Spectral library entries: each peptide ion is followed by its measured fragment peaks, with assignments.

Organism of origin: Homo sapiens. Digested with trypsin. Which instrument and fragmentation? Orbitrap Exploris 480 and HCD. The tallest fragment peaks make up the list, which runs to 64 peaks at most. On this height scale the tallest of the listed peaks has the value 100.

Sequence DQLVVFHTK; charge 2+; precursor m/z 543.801
120.0808 4 imm. F
129.0660 4
129.1022 4 y1-H2O
130.0864 5 y1-NH3
133.0608 27
136.0758 37
147.1129 13 y1
157.1336 3
185.1649 4
209.0558 5
214.0821 4
226.0829 5 b2-H2O
227.0664 15 b2-NH3
227.2962 100
231.1706 5
244.0929 75 b2
248.1607 6 y2
285.1349 6 int. FH
300.6384 3
312.1557 4
357.1770 29 b3
367.2090 4 y3-H2O
369.9277 3
384.5712 3
385.2196 12 y3
390.2498 3
400.1949 5
407.3366 3
410.2402 4
435.2712 4
456.2454 6 b4
469.2146 3
477.2826 4 y8-H2O++
485.2509 4 int. VFHT
486.2419 3
499.2846 8
499.9510 4
514.2374 22
524.2195 3
526.2817 4
532.2876 18 y4
573.9262 3
631.3566 40 y5
649.3057 4
650.8610 3
657.3569 5
672.4050 6
677.3012 5
699.4039 8
712.4152 6 y6-H2O
714.8058 3
726.8231 3
730.4248 40 y6
740.4139 3
748.4223 6
756.3397 3
758.4162 3
802.5331 3
825.4989 6 y7-H2O
836.4610 4
843.5090 44 y7
855.4121 10
1021.6938 3
1081.4691 3
Match confidence: 99%